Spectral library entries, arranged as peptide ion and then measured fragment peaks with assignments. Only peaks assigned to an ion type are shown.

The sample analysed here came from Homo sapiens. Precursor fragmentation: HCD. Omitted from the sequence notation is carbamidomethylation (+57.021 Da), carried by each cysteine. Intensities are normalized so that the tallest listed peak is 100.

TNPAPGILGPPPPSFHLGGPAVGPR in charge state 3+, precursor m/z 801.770
(110.072, 20) imm(H)|(120.081, 63) imm(F)|(175.119, 21) y1+|(212.103, 7) int GGP
(216.098, 68) b2+|(268.166, 36) int PGI|(313.151, 29) b3+|(323.171, 9) int PAPG
(325.186, 9) int LGGP|(356.192, 12) a4+|(367.161, 22) b4-NH3+|(381.249, 14) int PGIL
(384.189, 22) b4+|(438.272, 14) int PGILG|(694.875, 28) y14++|(710.395, 21) y8+
(743.402, 42) y15++|(743.903, 44) y15++ M+1|(791.928, 100) y16++|(820.439, 42) y17++
(820.940, 47) y17++ M+1|(823.476, 13) y9+|(876.983, 19) y18++|(877.483, 25) y18++ M+1
(960.534, 8) y10+|(1010.559, 55) y21++|(1291.690, 8) y13+|(1292.693, 8) y13+ M+1
(1388.748, 21) y14+|(1485.799, 17) y15+
Probability: 99%

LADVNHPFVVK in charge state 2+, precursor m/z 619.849
(110.072, 41) imm(H)|(120.081, 64) imm(F)|(129.103, 73) y1-H2O+|(130.087, 56) y1-NH3+
(147.113, 89) y1+|(157.134, 62) a2+|(185.129, 49) b2+|(228.171, 10) y2-H2O+
(245.129, 16) int PF|(246.182, 47) y2+|(252.110, 9) int NH|(300.156, 80) b3+
(344.197, 26) int PFV|(345.250, 13) y3+|(420.741, 11) y7++|(443.265, 13) int PFVV
(466.204, 9) int DVNH|(470.276, 12) y8++|(492.319, 15) y4+|(527.788, 38) y9++
(563.307, 44) y10++|(589.372, 100) y5+|(622.332, 20) a6+|(650.327, 39) b6+
(726.432, 28) y6+|(840.474, 48) y7+|(894.448, 20) b8+|(965.520, 14) a9+
(993.517, 39) b9+|(1054.569, 49) y9+|(1092.585, 18) b10+|(1125.608, 18) y10+
Probability: 99%